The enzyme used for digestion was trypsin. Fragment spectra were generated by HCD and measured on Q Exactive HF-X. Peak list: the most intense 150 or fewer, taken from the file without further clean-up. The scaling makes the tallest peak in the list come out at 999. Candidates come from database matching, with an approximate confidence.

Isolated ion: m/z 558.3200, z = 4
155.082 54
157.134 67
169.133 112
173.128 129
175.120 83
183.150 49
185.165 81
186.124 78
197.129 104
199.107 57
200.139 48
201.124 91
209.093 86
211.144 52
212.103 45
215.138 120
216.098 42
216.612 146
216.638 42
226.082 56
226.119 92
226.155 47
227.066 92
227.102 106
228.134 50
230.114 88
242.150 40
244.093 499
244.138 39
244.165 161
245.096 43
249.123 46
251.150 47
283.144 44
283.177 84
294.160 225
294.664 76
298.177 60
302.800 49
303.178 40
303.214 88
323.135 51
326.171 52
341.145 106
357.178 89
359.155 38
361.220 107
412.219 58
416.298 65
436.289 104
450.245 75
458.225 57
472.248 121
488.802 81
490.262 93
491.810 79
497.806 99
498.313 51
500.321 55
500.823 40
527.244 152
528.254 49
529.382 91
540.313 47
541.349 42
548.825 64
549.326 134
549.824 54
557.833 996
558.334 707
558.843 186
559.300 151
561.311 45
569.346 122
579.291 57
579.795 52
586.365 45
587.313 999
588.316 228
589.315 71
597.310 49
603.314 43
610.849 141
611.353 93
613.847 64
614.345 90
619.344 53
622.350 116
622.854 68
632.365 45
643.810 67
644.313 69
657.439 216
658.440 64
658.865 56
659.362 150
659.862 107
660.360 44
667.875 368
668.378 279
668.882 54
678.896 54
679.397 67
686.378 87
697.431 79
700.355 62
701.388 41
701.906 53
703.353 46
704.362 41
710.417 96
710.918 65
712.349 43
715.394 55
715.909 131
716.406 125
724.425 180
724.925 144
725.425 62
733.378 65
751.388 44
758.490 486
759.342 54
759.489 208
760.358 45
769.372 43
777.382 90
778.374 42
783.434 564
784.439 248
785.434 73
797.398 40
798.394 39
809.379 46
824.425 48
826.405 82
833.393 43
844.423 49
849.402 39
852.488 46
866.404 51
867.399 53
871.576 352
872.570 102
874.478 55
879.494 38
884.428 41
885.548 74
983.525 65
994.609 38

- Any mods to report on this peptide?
  No, there is none to report.

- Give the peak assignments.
  175.120 (y1), 361.220 (y3), 490.262 (y4), 587.313 (y5), 294.160 (y5(2+)), 686.378 (y6), 783.434 (y7), 569.346 (b5), 697.431 (b6), 994.609 (b9), 497.806 (b9(2+)), 610.849 (b11(2+)), 667.875 (b12(2+)), 724.425 (b13(2+)), 244.138 (y2-H2O), 472.248 (y4-H2O), 879.494 (y8-NH3), 561.311 (y10-H2O(2+)), 488.802 (b9-H2O(2+)), 658.865 (b12-H2O(2+)), 659.362 (b12-NH3(2+)), 715.909 (b13-NH3(2+)), 541.349 (a5), 298.177 (internal-PLS), 323.135 (internal-PEN-H2O), 326.171 (internal-VPE), 341.145 (internal-PEN), 357.178 (internal-ENL), 294.664 (y5(2+) M+1), 588.316 (y5 M+1), 589.315 (y5 M+2), 611.353 (b11(2+) M+1), 659.862 (b12-NH3(2+) M+1), 660.360 (b12-NH3(2+) M+2), 668.378 (b12(2+) M+1), 668.882 (b12(2+) M+2), 716.406 (b13-NH3(2+) M+1), 724.925 (b13(2+) M+1), 725.425 (b13(2+) M+2), 784.439 (y7 M+1)

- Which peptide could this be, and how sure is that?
  RLEGLKPLSPENLPVPEVSR - confident